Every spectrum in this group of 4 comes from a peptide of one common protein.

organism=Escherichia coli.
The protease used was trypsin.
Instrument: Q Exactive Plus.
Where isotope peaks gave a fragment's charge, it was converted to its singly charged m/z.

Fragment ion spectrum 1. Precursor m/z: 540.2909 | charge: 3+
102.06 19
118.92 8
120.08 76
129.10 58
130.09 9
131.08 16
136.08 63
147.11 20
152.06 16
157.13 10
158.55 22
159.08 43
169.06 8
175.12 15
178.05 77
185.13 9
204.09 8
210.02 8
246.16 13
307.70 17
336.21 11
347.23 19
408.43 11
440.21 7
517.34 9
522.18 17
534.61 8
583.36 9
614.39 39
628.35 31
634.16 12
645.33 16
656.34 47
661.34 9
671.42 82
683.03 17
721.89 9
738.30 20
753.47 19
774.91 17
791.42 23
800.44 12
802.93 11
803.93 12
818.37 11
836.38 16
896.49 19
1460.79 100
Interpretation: ASNGRGIYEGPGISIK [0.99]
Matched peaks: 102.06 is imm E; 129.10 is y1-H2O; 130.09 is y1-NH3; 131.08 is a2; 136.08 is imm Y; 147.11 is y1; 159.08 is b2; 307.70 is y6²⁺; 336.21 is y7²⁺; 347.23 is y3; 517.34 is y5; 534.61 is precursor-NH3³⁺; 614.39 is y6; 628.35 is a7; 656.34 is b7; 671.42 is y7; 721.89 is y14-H2O²⁺; 800.44 is y8; 1460.79 is y14

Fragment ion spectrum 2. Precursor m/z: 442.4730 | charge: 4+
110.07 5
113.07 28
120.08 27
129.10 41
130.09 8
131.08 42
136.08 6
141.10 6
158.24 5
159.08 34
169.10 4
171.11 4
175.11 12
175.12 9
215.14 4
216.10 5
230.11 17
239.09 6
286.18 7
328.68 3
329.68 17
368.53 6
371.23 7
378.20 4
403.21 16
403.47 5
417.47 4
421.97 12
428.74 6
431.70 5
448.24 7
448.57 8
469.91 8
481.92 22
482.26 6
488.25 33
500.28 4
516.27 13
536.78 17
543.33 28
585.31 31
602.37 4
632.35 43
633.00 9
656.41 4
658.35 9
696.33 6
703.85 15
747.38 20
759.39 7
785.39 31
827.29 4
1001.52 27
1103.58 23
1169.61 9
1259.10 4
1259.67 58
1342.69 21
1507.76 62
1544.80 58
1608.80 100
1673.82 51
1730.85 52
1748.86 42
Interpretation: GTTTM[+15.9949]GVKLDDATRER [0.99]
Matched peaks: 131.08 is a2; 159.08 is b2; 175.12 is y1; 368.53 is y9³⁺; 431.70 is y7²⁺; 488.25 is y8²⁺; 632.35 is y5; 703.85 is y12²⁺; 747.38 is y6; 1103.58 is y9; 1259.67 is y11; 1507.76 is y13; 1544.80 is y14-CH4SO; 1608.80 is y14

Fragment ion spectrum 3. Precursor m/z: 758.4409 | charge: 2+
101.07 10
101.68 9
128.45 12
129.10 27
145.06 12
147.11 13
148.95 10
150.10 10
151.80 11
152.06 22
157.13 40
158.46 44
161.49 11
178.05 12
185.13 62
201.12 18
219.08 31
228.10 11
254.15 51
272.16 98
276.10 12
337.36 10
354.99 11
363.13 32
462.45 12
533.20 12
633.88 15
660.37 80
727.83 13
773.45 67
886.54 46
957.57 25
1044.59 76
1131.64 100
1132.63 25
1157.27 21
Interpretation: LASLSSALLNSALQK [0.99]
Matched peaks: 101.07 is imm Q; 129.10 is y1-H2O; 147.11 is y1; 157.13 is a2; 185.13 is b2; 201.12 is int. SL; 254.15 is b3-H2O; 272.16 is b3; 660.37 is y6; 773.45 is y7; 886.54 is y8; 957.57 is y9; 1044.59 is y10; 1131.64 is y11

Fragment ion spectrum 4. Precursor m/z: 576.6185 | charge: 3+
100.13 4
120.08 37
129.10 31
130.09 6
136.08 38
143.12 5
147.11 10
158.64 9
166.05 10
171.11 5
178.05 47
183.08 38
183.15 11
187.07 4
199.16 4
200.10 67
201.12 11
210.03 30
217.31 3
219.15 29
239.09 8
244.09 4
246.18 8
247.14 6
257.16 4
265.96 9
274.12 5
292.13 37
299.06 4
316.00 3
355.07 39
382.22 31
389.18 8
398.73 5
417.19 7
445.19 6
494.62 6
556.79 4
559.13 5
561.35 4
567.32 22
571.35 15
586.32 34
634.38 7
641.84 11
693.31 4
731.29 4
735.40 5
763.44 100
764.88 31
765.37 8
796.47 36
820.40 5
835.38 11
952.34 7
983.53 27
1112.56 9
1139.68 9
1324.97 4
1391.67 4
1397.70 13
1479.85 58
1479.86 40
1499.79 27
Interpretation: AQMDGLEGYPVYTRK [0.99]
Matched peaks: 129.10 is y1-H2O; 130.09 is y1-NH3; 136.08 is imm Y; 147.11 is y1; 183.08 is b2-NH3; 200.10 is b2; 382.22 is y6²⁺; 556.79 is y9²⁺; 567.32 is y4; 641.84 is y11²⁺; 763.44 is y6; 764.88 is y13²⁺; 820.40 is y14-NH3²⁺; 983.53 is y8; 1112.56 is y9; 1397.70 is y12

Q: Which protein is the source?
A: Bifunctional protein PutA (putA, P09546).

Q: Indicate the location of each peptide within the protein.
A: GTTTMGVKLDDATRER (2-17), ASNGRGIYEGPGISIK (314-329), AQMDGLEGYPVYTRK (445-459), LASLSSALLNSALQK (630-644).

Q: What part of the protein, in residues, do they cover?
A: 5% of the sequence (62 out of 1320 residues).